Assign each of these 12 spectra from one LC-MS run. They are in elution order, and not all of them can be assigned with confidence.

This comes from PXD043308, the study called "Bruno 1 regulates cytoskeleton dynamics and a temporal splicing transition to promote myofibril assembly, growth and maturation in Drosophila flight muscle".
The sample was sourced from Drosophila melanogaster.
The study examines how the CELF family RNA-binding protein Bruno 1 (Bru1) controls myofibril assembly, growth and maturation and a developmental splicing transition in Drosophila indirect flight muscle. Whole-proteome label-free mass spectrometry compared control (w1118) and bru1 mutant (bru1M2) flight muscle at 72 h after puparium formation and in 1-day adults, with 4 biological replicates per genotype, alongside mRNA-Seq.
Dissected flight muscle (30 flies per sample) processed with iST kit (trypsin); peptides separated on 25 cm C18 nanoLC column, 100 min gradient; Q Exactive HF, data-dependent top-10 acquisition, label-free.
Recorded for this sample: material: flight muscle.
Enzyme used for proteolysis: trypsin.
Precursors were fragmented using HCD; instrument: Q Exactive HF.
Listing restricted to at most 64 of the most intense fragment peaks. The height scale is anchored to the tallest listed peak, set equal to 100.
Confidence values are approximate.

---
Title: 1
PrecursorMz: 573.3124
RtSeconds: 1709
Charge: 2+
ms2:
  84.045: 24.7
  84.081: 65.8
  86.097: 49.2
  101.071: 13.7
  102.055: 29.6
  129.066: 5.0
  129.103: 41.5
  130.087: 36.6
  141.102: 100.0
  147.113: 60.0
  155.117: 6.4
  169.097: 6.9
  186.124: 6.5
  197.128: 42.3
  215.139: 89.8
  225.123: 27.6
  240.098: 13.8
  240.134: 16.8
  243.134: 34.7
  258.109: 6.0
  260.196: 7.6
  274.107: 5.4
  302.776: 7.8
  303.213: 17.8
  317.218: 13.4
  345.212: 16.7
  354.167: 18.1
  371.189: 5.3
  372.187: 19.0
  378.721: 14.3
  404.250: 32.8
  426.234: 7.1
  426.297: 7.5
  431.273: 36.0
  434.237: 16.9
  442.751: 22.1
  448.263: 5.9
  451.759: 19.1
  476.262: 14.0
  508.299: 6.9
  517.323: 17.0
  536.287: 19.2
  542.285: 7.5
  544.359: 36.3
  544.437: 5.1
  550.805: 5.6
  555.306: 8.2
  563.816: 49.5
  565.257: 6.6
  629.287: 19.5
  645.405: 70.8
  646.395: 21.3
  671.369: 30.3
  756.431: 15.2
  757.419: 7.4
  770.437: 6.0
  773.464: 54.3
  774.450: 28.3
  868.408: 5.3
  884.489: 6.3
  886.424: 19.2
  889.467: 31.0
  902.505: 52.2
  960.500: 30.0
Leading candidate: K[Carbamidomethyl]ADQEISGLK (highly likely, 85%)
Elemental formula: C48H84N14O18
Monoisotopic mass: 1144.6088 Da
Mass error: +1.3 ppm
Bonds covered: 8 of 9
Observed mass: 1144.610 Da
Interpreted peaks: 84.045 (imm. E-H2O), 84.081 (imm. K-NH3), 86.097 (imm. L/I), 101.071 (imm. Q), 102.055 (imm. E), 129.103 (y(1)-H2O), 130.087 (y(1)-NH3), 147.113 (y(1)), 240.134 (b(2)-NH3), 260.196 (y(2)), 317.218 (y(3)), 371.189 (int. QEI), 372.187 (b(3)), 404.250 (y(4)), 629.287 (b(5)), 756.431 (y(7)-H2O), 868.408 (b(8)-H2O), 886.424 (b(8)), 889.467 (y(8)), 960.500 (y(9))

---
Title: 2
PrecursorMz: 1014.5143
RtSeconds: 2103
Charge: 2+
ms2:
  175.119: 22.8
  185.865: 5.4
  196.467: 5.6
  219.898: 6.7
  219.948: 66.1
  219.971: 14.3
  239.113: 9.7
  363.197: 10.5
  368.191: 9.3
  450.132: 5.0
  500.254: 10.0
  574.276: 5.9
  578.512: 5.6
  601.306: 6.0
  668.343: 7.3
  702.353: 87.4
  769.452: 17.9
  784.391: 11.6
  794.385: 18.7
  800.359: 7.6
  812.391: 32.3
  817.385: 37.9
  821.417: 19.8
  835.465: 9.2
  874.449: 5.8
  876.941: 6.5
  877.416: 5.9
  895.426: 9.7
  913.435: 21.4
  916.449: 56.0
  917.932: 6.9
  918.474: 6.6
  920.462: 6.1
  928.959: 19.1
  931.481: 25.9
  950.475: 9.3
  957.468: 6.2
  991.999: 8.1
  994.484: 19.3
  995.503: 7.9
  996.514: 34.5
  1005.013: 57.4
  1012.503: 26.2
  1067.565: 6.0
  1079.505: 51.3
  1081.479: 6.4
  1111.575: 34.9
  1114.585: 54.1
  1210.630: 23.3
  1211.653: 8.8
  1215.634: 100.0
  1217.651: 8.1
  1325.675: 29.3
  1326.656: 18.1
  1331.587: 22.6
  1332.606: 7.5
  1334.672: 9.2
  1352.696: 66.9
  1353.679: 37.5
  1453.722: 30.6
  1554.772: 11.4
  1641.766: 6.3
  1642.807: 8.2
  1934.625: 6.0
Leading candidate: LGSQSTTHTVVVDTTHTSR selected as M+1 (almost certain, 99%)
Elemental formula: C83H139N27O32
Monoisotopic mass: 2026.0079 Da
Bonds covered: 16 of 18
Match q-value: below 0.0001
Source protein: Stretchin-Mlck, isoform R (Strn-Mlck, A1ZA73)
Position in protein: 894-912
Observed mass: 2027.014 Da (M+1 peak)
Interpreted peaks: 175.119 (y(1)), 239.113 (int. TH), 363.197 (y(3)), 368.191 (b(4)-H2O), 500.254 (y(4)), 574.276 (b(6)), 601.306 (y(5)), 668.343 (y(12)-NH3^2), 702.353 (y(6)), 784.391 (a(8)), 794.385 (b(8)-H2O), 800.359 (y(7)-NH3), 812.391 (b(8)), 817.385 (y(7)), 821.417 (y(15)^2), 874.449 (b(17)-H2O^2), 876.941 (y(16)-NH3^2), 895.426 (b(9)-H2O), 913.435 (b(9)), 916.449 (y(8)), 928.959 (y(17)^2), 957.468 (y(18)^2), 994.484 (b(10)-H2O), 1005.013 (p-H2O^2), 1012.503 (b(10)), 1111.575 (b(11)), 1114.585 (y(10)), 1210.630 (b(12)), 1215.634 (y(11)), 1325.675 (b(13)), 1334.672 (y(12)-H2O), 1352.696 (y(12)), 1453.722 (y(13)), 1554.772 (y(14))

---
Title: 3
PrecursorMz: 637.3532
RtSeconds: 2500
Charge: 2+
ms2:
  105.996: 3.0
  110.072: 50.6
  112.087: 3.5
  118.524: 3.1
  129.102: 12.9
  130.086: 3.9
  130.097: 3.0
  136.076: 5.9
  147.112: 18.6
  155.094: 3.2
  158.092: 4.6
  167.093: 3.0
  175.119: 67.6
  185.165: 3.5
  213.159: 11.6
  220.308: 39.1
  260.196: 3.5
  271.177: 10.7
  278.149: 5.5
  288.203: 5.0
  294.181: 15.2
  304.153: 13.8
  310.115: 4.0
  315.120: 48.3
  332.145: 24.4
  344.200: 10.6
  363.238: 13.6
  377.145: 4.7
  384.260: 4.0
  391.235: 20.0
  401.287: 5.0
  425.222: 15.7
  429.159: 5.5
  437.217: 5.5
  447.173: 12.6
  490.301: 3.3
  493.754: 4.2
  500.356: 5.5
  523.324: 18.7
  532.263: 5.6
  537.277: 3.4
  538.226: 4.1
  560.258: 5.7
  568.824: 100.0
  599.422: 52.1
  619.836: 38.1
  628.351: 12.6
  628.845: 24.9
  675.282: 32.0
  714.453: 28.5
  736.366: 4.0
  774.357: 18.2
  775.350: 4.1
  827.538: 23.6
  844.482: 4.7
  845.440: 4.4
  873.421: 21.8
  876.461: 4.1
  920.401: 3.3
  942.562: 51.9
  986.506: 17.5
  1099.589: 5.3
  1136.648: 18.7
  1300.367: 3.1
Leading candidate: HH[Carbamidomethyl]DIDVVLIR (more likely than not, 75%)
Observed mass: 1272.692 Da
Interpreted peaks: 110.072 (imm. H), 112.087 (imm. R-NH3), 158.092 (y(1)-NH3), 175.119 (y(1)), 185.165 (int. VL-CO), 213.159 (int. VL), 271.177 (y(2)-NH3), 288.203 (y(2)), 304.153 (a(2)), 310.115 (int. H[Carbamidomethyl]D), 332.145 (b(2)), 384.260 (y(3)-NH3), 401.287 (y(3)), 429.159 (b(3)-H2O), 437.217 (b(7)^2), 447.173 (b(3)), 493.754 (b(8)^2), 500.356 (y(4)), 532.263 (a(4)), 538.226 (int. H[Carbamidomethyl]DID), 560.258 (b(4)), 568.824 (y(9)^2), 599.422 (y(5)), 628.351 (p-H2O^2), 628.845 (p-NH3^2), 675.282 (b(5)), 714.453 (y(6)), 774.357 (b(6)), 827.538 (y(7)), 873.421 (b(7)), 942.562 (y(8)), 986.506 (b(8)), 1099.589 (b(9)), 1136.648 (y(9))

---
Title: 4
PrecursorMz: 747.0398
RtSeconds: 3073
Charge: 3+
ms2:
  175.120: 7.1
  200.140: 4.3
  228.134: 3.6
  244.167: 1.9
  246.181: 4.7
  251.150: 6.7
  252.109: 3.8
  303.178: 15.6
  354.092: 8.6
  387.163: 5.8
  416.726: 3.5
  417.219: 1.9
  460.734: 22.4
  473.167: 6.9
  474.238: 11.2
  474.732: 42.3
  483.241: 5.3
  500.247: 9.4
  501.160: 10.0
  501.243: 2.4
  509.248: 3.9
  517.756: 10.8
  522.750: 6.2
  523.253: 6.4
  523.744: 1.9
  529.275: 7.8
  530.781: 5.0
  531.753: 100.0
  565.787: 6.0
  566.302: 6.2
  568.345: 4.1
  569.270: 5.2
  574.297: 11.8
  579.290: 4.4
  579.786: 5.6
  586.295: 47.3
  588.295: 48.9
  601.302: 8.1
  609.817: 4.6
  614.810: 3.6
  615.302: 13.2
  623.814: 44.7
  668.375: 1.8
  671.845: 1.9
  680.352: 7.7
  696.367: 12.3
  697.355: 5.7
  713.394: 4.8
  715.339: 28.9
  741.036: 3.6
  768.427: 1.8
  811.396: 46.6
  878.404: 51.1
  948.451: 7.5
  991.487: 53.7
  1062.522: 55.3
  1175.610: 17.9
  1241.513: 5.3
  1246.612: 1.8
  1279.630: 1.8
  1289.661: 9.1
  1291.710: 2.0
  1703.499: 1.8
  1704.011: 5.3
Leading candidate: DDRIPVDHNLALYEGPEQR selected as M+2 (almost certain, 99%)
Elemental formula: C96H149N29O33
Monoisotopic mass: 2236.0873 Da
Bonds covered: 14 of 18
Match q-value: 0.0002
Source protein: Electron transfer flavoprotein-ubiquinone oxidoreductase (Etf-QO, Q7JWF1)
Position in protein: 528-546
Observed mass: 2238.098 Da (M+2 peak)
Interpreted peaks: 175.120 (y(1)), 200.140 (int. NL-CO), 228.134 (int. NL), 252.109 (int. HN), 303.178 (y(2)), 387.163 (b(3)), 474.732 (b(8)^2), 500.247 (b(4)), 522.750 (b(9)-H2O^2), 523.253 (y(9)-NH3^2), 529.275 (y(4)), 531.753 (b(9)^2), 569.270 (y(5)-NH3), 579.290 (b(5)-H2O), 579.786 (b(10)-NH3^2), 586.295 (y(5)), 588.295 (b(10)^2), 614.810 (b(11)-H2O^2), 615.302 (b(11)-NH3^2), 623.814 (b(11)^2), 668.375 (a(6)), 671.845 (b(12)-NH3^2), 680.352 (b(12)^2), 696.367 (b(6)), 715.339 (y(6)), 811.396 (b(7)), 878.404 (y(7)), 948.451 (b(8)), 991.487 (y(8)), 1062.522 (y(9)), 1175.610 (y(10)), 1246.612 (b(11)), 1289.661 (y(11))

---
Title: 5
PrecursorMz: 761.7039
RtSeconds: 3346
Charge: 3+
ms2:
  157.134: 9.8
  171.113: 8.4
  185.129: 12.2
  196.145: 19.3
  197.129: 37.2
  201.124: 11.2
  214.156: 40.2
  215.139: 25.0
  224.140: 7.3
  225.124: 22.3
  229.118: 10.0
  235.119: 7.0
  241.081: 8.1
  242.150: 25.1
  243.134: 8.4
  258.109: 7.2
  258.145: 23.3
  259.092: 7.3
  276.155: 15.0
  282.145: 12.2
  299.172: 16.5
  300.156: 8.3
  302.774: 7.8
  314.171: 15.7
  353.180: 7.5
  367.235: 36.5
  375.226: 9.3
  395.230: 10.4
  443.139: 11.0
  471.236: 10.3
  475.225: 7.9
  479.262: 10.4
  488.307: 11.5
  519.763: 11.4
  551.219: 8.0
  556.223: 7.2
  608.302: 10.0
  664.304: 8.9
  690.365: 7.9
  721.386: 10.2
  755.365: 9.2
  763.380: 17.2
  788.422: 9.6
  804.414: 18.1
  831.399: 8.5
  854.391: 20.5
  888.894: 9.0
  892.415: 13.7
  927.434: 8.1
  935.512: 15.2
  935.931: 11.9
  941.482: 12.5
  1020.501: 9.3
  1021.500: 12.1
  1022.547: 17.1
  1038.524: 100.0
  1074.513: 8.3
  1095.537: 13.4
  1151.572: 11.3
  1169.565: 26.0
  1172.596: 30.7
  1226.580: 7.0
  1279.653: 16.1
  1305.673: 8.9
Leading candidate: QLGIEESDLQMPHNSDLVEK selected as M+1 (almost certain, 99%)
Elemental formula: C96H156N26O36S
Monoisotopic mass: 2281.0896 Da
Bonds covered: 12 of 19
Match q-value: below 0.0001
Source protein: Large ribosomal subunit protein mL44 (mRpL44, Q7K141)
Position in protein: 115-134
Observed mass: 2282.090 Da (M+1 peak)
Interpreted peaks: 171.113 (int. LG), 201.124 (int. DL-CO), 214.156 (a(2)), 215.139 (int. IE-CO), 224.140 (b(2)-H2O), 225.124 (b(2)-NH3), 229.118 (int. DL), 235.119 (int. PH), 241.081 (int. EE-H2O), 242.150 (b(2)), 243.134 (int. IE), 258.145 (y(2)-H2O), 259.092 (int. EE), 276.155 (y(2)), 282.145 (b(3)-NH3), 299.172 (b(3)), 300.156 (int. GIE), 375.226 (y(3)), 395.230 (b(4)-NH3), 471.236 (y(8)^2), 488.307 (y(4)), 519.763 (y(9)^2), 551.219 (int. PHNSD), 664.304 (int. PHNSDL), 690.365 (y(6)), 755.365 (p-H2O^3), 763.380 (y(13)^2), 804.414 (y(7)), 831.399 (b(15)-H2O^2), 854.391 (b(8)-H2O), 888.894 (b(16)-H2O^2), 935.931 (y(16)^2), 941.482 (y(8)), 1020.501 (y(9)-H2O), 1021.500 (y(9)-NH3), 1038.524 (y(9)), 1095.537 (b(10)-H2O), 1151.572 (y(10)-H2O), 1169.565 (y(10)), 1226.580 (b(11)-H2O)

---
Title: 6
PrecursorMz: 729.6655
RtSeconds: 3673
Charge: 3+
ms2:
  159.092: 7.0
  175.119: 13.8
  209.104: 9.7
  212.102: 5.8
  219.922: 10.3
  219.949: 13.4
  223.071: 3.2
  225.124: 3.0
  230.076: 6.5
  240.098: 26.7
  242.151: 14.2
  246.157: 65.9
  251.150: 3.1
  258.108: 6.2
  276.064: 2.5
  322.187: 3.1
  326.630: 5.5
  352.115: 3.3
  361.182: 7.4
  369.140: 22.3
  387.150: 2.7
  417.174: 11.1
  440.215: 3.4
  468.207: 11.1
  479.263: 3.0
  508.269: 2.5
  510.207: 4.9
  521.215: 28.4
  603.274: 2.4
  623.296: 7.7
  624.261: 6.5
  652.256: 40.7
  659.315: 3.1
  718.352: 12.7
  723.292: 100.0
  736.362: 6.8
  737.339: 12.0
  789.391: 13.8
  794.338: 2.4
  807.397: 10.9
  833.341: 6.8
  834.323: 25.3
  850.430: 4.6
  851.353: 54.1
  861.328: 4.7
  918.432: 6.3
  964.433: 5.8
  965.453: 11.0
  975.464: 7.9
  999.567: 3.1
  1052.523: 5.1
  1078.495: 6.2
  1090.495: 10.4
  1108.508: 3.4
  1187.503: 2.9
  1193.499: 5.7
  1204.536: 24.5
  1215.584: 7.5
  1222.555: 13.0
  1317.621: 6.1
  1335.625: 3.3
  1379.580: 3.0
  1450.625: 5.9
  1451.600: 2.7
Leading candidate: EQEVLHAWDNLQAMC[Carbamidomethyl]DAR selected as M+1 (almost certain, 99%)
Elemental formula: C91H140N28O31S2
Monoisotopic mass: 2184.9681 Da
Bonds covered: 15 of 17
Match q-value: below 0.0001
Observed mass: 2185.975 Da (M+1 peak)
Interpreted peaks: 159.092 (imm. W), 175.119 (y(1)), 209.104 (int. HA), 230.076 (int. DN), 240.098 (b(2)-H2O), 242.151 (int. LQ), 246.157 (y(2)), 251.150 (int. LH), 258.108 (b(2)), 276.064 (int. C[Carbamidomethyl]D), 322.187 (int. LHA), 326.630 (y(5)^2), 361.182 (y(3)), 369.140 (b(3)-H2O), 387.150 (b(3)), 417.174 (y(7)-H2O^2), 468.207 (b(4)-H2O), 479.263 (int. EVLH), 508.269 (int. LHAW), 510.207 (int. HAWD), 521.215 (y(4)), 603.274 (b(10)-NH3^2), 652.256 (y(5)), 659.315 (b(11)-H2O^2), 718.352 (b(6)-H2O), 723.292 (y(6)), 736.362 (b(6)), 789.391 (b(7)-H2O), 794.338 (y(13)^2), 807.397 (b(7)), 833.341 (y(7)-H2O), 834.323 (y(7)-NH3), 851.353 (y(7)), 964.433 (y(8)), 975.464 (b(8)-H2O), 1078.495 (y(9)), 1090.495 (b(9)-H2O), 1108.508 (b(9)), 1193.499 (y(10)), 1204.536 (b(10)-H2O), 1222.555 (b(10)), 1317.621 (b(11)-H2O), 1335.625 (b(11)), 1379.580 (y(11)), 1450.625 (y(12))

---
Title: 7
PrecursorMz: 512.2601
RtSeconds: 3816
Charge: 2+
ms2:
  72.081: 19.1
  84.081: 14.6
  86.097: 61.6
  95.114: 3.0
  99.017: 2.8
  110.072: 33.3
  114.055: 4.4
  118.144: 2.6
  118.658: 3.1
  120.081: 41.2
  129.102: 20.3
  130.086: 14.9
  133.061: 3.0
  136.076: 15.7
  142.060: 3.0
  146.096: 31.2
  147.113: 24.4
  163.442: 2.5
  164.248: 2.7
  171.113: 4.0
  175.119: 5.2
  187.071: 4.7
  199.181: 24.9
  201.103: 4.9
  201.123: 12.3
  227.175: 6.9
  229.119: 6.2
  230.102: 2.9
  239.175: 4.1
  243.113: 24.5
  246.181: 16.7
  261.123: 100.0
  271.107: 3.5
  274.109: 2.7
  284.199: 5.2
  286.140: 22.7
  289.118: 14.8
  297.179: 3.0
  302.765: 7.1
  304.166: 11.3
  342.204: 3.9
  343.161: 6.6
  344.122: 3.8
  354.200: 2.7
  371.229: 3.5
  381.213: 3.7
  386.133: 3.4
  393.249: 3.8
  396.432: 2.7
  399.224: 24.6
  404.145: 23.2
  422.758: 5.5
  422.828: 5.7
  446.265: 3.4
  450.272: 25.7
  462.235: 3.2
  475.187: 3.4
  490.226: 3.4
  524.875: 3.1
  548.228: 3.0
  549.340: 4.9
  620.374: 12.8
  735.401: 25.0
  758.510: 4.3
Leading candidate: [Delta:H(2)C(2)]-DFDAVGFVK (more likely than not, 80%)
Observed mass: 1022.506 Da
Interpreted peaks: 72.081 (imm. V), 84.081 (imm. K-NH3), 114.055 (a(1)), 120.081 (imm. F), 129.102 (y(1)-H2O), 130.086 (y(1)-NH3), 147.113 (y(1)), 171.113 (int. AV), 187.071 (int. DA), 246.181 (y(2)), 261.123 (a(2)), 271.107 (b(2)-H2O), 286.140 (int. DAV), 289.118 (b(2)), 304.166 (int. VGF), 343.161 (int. DAVG), 386.133 (b(3)-H2O), 393.249 (y(3)), 404.145 (b(3)), 450.272 (y(4)), 475.187 (b(4)), 549.340 (y(5)), 620.374 (y(6)), 735.401 (y(7))

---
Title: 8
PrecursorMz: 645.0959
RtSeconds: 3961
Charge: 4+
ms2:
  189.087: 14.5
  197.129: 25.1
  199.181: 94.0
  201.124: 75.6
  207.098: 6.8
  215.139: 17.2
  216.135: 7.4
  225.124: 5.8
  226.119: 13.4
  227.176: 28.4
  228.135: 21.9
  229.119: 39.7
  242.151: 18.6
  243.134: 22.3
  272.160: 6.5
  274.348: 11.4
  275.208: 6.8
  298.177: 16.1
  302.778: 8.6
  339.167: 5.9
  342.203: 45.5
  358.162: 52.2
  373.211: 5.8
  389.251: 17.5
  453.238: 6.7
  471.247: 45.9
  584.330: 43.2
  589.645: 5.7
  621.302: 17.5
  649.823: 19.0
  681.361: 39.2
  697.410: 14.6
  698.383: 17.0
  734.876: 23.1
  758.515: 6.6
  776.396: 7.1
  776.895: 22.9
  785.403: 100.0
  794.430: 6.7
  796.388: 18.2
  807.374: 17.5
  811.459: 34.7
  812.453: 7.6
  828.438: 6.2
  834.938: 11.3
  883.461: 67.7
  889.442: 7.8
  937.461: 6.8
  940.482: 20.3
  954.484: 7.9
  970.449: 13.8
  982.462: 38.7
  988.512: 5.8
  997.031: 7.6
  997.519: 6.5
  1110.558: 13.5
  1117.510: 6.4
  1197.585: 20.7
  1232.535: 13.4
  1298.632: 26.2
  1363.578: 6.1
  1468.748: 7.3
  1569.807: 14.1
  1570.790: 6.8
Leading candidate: IIDLEINPVTGLTSKWDYENKK selected as M+1 (almost certain, 98%)
Elemental formula: C117H186N28O37
Monoisotopic mass: 2575.3534 Da
Bonds covered: 17 of 21
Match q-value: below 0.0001
Source protein: Cytochrome c oxidase subunit 4 (COX4, Q9VIQ8)
Position in protein: 158-179
Observed mass: 2576.354 Da (M+1 peak)
Interpreted peaks: 189.087 (int. TS), 197.129 (int. PV), 199.181 (a(2)), 201.124 (int. VT), 215.139 (int. LT), 216.135 (int. SK), 225.124 (int. LE-H2O), 227.176 (b(2)), 228.135 (int. IN), 229.119 (int. ID), 243.134 (int. LE), 272.160 (int. TGL), 275.208 (y(2)), 298.177 (int. PVT), 342.203 (b(3)), 358.162 (int. DLE), 373.211 (int. TGLT), 389.251 (y(3)), 471.247 (y(11)^3), 584.330 (b(5)), 649.823 (y(10)^2), 681.361 (y(5)), 697.410 (b(6)), 734.876 (y(12)^2), 776.396 (y(13)-H2O^2), 776.895 (y(13)-NH3^2), 785.403 (y(13)^2), 794.430 (b(7)-NH3), 796.388 (y(6)), 811.459 (b(7)), 834.938 (y(14)^2), 883.461 (y(15)^2), 940.482 (y(16)^2), 982.462 (y(7)), 988.512 (y(17)-NH3^2), 997.031 (y(17)^2), 1110.558 (y(8)), 1197.585 (y(9)), 1298.632 (y(10)), 1468.748 (y(12)), 1569.807 (y(13))

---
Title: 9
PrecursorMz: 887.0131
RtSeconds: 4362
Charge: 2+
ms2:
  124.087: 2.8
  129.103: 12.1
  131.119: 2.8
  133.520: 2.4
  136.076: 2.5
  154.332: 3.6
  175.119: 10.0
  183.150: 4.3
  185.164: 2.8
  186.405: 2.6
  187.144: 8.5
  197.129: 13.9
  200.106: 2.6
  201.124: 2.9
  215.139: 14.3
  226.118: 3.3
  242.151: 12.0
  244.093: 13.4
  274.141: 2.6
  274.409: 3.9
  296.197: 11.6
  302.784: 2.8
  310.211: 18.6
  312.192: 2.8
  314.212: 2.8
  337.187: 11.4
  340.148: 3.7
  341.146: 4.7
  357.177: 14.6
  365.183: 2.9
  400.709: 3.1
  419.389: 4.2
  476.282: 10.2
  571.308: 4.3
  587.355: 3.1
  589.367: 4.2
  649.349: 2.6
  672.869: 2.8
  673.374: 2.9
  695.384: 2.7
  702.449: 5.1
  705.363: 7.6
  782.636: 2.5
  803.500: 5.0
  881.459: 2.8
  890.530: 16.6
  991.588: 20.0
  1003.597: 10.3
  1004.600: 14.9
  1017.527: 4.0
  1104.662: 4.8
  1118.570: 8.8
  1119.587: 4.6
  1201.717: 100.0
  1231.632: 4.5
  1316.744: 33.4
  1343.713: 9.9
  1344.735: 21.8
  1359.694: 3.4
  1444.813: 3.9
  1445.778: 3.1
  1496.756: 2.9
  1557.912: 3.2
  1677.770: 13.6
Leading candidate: LTLQDPLTSTLLTTVR selected as M+1 (almost certain, 99%)
Elemental formula: C78H138N20O26
Monoisotopic mass: 1771.0091 Da
Bonds covered: 11 of 15
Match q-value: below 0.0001
Source protein: rRNA methyltransferase 3, mitochondrial (CG14100, Q9VW14)
Position in protein: 114-129
Observed mass: 1772.012 Da (M+1 peak)
Interpreted peaks: 175.119 (y(1)), 187.144 (a(2)), 197.129 (b(2)-H2O), 201.124 (int. TV), 215.139 (b(2)), 242.151 (int. LQ), 244.093 (int. QD), 310.211 (b(3)-H2O), 312.192 (int. PLT), 341.146 (int. QDP), 357.177 (int. LQD), 476.282 (y(4)), 571.308 (b(5)), 589.367 (y(5)), 702.449 (y(6)), 803.500 (y(7)), 890.530 (y(8)), 1104.662 (y(10)), 1201.717 (y(11)), 1316.744 (y(12)), 1444.813 (y(13))

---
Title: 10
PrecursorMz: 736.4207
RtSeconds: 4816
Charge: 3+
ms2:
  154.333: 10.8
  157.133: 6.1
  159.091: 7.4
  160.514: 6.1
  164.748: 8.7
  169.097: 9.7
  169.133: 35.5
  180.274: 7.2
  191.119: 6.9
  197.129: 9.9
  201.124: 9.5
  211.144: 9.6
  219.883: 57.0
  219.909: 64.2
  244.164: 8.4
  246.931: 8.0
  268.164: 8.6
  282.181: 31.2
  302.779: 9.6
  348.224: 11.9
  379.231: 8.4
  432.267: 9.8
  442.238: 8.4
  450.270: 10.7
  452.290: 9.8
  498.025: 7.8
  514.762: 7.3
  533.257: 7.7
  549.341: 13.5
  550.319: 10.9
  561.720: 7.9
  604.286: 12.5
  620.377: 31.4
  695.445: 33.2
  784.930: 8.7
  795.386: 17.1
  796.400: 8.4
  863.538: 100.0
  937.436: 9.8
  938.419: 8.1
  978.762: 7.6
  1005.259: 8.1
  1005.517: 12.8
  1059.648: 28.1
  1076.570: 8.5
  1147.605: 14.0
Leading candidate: FGFGPFAAPLAAPVPAPLAVAPK selected as M+1 (highly likely, 90%)
Elemental formula: C110H164N24O24
Monoisotopic mass: 2205.2350 Da
Bonds covered: 7 of 22
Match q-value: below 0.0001
Source protein: RE26528p (BcDNA:RE26528, Q8SWS3)
Position in protein: 151-173
Observed mass: 2206.240 Da (M+1 peak)
Interpreted peaks: 244.164 (y(2)), 268.164 (int. APV), 282.181 (int. APL), 348.224 (y(7)^2), 379.231 (int. PAPL), 432.267 (y(9)^2), 450.270 (int. PLAAP), 452.290 (int. PLAVA), 549.341 (int. PLAAPV), 695.445 (y(7)), 795.386 (b(8)), 863.538 (y(9)), 1005.517 (b(10)), 1059.648 (y(11)), 1076.570 (b(11)), 1147.605 (b(12))

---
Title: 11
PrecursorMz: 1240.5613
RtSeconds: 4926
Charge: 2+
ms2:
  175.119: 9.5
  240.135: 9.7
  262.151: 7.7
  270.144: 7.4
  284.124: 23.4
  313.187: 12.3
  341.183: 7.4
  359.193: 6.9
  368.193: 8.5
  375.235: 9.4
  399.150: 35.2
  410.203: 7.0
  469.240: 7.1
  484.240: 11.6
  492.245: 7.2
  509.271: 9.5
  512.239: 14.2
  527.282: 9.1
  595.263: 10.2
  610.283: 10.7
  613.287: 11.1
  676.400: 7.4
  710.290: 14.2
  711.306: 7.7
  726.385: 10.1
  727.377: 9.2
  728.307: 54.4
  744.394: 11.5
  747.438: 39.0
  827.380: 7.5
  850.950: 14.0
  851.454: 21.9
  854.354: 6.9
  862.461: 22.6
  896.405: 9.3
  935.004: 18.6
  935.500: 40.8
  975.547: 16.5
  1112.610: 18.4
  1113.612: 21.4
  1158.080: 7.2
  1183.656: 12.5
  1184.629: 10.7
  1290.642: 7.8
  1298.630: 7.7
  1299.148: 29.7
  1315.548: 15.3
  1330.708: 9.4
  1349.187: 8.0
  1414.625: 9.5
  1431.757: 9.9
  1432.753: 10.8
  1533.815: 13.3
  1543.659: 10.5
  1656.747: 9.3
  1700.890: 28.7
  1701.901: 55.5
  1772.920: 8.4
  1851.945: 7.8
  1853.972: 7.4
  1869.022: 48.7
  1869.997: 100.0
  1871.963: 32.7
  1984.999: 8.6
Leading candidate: YSEGLC[Carbamidomethyl]LLEVMSATAEDNGEYK selected as M+1 (highly likely, 85%)
Elemental formula: C105H163N25O40S2
Monoisotopic mass: 2478.0931 Da
Bonds covered: 7 of 21
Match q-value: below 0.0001
Source protein: Stretchin-Mlck, isoform R (Strn-Mlck, A1ZA73)
Position in protein: 1295-1316
Observed mass: 2479.108 Da (M+1 peak)
Interpreted peaks: 610.283 (y(5)), 710.290 (b(6)), 854.354 (y(7)), 1315.548 (y(12)), 1414.625 (y(13)), 1543.659 (y(14)), 1656.747 (y(15))

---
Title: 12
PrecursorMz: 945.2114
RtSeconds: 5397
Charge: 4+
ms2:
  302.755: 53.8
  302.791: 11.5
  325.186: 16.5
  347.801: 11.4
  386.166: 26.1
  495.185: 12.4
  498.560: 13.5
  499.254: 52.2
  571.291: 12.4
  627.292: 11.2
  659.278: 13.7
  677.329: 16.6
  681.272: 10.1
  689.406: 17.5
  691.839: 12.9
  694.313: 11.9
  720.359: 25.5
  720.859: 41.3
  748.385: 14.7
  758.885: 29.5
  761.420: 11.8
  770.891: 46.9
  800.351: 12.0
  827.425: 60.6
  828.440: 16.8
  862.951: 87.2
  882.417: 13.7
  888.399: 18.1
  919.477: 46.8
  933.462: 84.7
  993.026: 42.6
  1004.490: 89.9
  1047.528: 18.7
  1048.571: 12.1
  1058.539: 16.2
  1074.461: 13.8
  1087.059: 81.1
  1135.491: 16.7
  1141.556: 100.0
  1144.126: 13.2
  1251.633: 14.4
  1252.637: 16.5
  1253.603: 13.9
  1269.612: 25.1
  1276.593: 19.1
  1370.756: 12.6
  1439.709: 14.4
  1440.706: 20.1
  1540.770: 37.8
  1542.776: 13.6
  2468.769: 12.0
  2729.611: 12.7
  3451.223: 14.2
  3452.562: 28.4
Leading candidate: DAAQLC[Carbamidomethyl]TQGESLDTLGMFIALTGLQHAGQAMNTGVR selected as M+2 (almost certain, 98%)
Elemental formula: C158H259N47O54S3
Monoisotopic mass: 3774.8128 Da
Bonds covered: 21 of 35
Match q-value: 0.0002
Source protein: Complex I assembly factor Egm, mitochondrial (Egm, Q5U117)
Position in protein: 438-473
Observed mass: 3776.816 Da (M+2 peak)
Interpreted peaks: 386.166 (b(4)), 499.254 (b(5)), 571.291 (y(11)^2), 659.278 (b(6)), 677.329 (y(6)), 691.839 (y(13)^2), 720.359 (y(14)^2), 720.859 (y(14)^2+i), 748.385 (y(7)), 770.891 (y(15)^2), 827.425 (y(16)^2), 862.951 (y(17)^2), 888.399 (b(8)), 919.477 (y(18)^2), 933.462 (y(9)), 993.026 (y(19)^2), 1004.490 (y(10)), 1058.539 (y(20)^2), 1074.461 (b(10)), 1087.059 (y(21)^2), 1141.556 (y(11)), 1251.633 (y(24)^2), 1269.612 (y(12)), 1439.709 (y(14)), 1440.706 (y(14)+i), 1540.770 (y(15))